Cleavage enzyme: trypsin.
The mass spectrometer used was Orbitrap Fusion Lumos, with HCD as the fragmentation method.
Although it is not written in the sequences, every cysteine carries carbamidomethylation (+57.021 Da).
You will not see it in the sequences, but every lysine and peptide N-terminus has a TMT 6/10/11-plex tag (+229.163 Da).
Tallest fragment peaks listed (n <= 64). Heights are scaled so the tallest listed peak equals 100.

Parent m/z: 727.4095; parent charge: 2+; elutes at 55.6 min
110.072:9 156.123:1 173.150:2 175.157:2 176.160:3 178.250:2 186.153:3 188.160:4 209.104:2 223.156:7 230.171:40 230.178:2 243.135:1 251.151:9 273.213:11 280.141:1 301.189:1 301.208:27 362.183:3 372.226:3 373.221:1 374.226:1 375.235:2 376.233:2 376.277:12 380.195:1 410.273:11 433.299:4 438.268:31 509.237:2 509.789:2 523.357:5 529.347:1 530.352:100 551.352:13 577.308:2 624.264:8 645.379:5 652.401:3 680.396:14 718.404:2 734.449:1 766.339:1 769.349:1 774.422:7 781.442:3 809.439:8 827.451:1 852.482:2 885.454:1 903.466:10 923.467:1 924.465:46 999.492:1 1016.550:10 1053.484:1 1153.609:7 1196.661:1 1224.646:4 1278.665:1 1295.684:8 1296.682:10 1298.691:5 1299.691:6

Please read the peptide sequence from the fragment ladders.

For the precursor at m/z 727.4095 in charge state 2+, the neutral mass is 1452.804 Da.

y ions in order from the C-terminus, measured from water plus a proton (19.018):
y1 376.277: +357.259 = K(+229.16)
y2 433.299: +57.022 = G
y3 530.352: +97.053 = P
y4 645.379: +115.027 = D
y5 774.422: +129.043 = E
y6 903.466: +129.044 = E
y7 1016.550: +113.084 = L/I
y8 1153.609: +137.059 = H
Subtracting the last y ion from MH+: 300.20 = A with the terminal +229.16

For the b series, read from the N-terminus and start from a proton (1.007):
b1 301.208: +300.201 = A with the terminal +229.16
b2 438.268: +137.060 = H
b3 551.352: +113.084 = L/I
b4 680.396: +129.044 = E
b5 809.439: +129.043 = E
b6 924.465: +115.026 = D
Gap from the last b ion to MH+ - H2O: 511.34 = a gap of unknown composition

The match is the peptide AHLEEDPGK. Its calculated mass is 1452.798 Da. Caveat: nothing in these steps tells L from I.

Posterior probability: 99%
Assignments:
- 110.072: Imm-H
- 223.156: int(HL-CO)
- 230.171: whole tag
- 243.135: int(LE)
- 251.151: int(HL)
- 273.213: a1
- 301.208: b1
- 362.183: int(HLE-H2O)
- 376.277: y1
- 380.195: int(HLE)
- 410.273: a2
- 433.299: y2
- 438.268: b2
- 509.237: int(HLEE)
- 523.357: a3
- 530.352: y3
- 551.352: b3
- 577.308: y8++
- 645.379: y4
- 652.401: a4
- 680.396: b4
- 718.404: precursor-H2O++
- 774.422: y5
- 781.442: a5
- 809.439: b5
- 885.454: y6-H2O
- 903.466: y6
- 924.465: b6
- 1016.550: y7
- 1153.609: y8